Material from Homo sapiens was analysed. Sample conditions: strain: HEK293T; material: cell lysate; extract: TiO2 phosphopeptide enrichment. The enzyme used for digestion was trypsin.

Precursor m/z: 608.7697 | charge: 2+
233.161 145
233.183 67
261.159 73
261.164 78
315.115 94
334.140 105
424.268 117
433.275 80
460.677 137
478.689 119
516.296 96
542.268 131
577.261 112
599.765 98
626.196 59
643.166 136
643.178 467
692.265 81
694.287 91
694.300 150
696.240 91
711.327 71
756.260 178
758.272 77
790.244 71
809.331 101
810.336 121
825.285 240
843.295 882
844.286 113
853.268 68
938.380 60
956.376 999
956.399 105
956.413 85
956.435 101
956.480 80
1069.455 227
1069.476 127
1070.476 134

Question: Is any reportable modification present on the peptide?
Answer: Yes. Present: phosphorylation on Y7.

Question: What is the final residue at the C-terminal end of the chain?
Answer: E = glutamate.

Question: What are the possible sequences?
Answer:
* FLLSLHY[Phospho]DE - near certain

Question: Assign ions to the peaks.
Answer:
643.178 y(4)
756.260 y(5)
843.295 y(6)
956.376 y(7)
478.689 y(7)²⁺
1069.455 y(8)
261.159 b(2)
1069.476 b(8)
825.285 y(6)-H2O
233.161 a(2)
599.765 precursor-H2O²⁺
1070.476 b(8) iso1

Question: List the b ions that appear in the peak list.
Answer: b2 and b8.

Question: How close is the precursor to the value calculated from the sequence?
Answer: theoretical_mz=608.7679; error=+2.9 ppm.

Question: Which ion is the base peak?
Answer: m/z 956.376 is assigned as y(7), that is, the last 7 residues (LSLHYDE), charge 1+.